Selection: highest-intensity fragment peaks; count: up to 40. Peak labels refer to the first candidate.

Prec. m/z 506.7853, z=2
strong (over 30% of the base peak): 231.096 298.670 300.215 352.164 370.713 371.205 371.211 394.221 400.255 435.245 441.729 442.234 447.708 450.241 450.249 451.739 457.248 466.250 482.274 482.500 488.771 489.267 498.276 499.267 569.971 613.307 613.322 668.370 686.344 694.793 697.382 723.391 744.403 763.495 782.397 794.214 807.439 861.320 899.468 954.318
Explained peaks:
482.274: y4
613.307: y5
371.205: y6^2+
899.468: y8
450.241: y8^2+
400.255: b4
352.164: y3-17
441.729: y8-17^2+
370.713: b7-18^2+
498.276: prec-17^2+
Peptide candidates:
* IGTKMLNHV, high, 98%
Mods: none; Theoretical neutral mass: 1011.5535 Da; Intensity explained: 27%; Bond coverage: 4 of 8; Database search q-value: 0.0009; Organism: Mus musculus; Order not shown by the fragments: G2-T3, L6-V9

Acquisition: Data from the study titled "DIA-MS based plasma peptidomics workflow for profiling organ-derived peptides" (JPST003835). The sample is from Mus musculus. Sample conditions: material: plasma; extract: endogenous peptide extract. Peptides analyzed as is, no protease digest. The instrument used was timsTOF HT.